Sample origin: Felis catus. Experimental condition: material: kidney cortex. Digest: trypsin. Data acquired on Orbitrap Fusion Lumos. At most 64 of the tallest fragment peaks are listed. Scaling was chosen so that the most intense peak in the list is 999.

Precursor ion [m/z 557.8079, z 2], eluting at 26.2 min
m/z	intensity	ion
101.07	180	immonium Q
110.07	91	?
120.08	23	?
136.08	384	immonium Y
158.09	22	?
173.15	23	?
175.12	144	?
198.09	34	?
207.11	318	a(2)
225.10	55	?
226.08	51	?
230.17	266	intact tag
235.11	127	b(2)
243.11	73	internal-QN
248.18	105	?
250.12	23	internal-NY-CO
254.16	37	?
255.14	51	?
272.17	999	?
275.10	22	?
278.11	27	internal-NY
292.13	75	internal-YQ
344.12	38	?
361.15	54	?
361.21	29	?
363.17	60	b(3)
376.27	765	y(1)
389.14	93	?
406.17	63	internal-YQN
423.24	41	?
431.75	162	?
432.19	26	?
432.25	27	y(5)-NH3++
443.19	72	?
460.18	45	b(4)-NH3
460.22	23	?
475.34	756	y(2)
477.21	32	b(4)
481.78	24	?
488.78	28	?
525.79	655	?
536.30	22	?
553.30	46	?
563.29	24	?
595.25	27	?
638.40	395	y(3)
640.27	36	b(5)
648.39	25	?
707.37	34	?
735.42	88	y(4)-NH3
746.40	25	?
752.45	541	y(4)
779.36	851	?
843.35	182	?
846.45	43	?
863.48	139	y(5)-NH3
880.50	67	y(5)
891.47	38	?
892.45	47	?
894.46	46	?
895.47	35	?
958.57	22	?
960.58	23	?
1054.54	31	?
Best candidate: AYQNYVK[TMT6plex] [98%]
Molecular formula: C49[13C]4H80N11[15N]O14 | Monoisotopic mass: 1113.6021 Da | Matched intensity: 50% | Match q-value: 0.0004 | From protein: Neprilysin (MME, A0ABI7WS94) | Neutral mass: 1113.601 Da | Residues whose order the peaks leave open: A1-Y2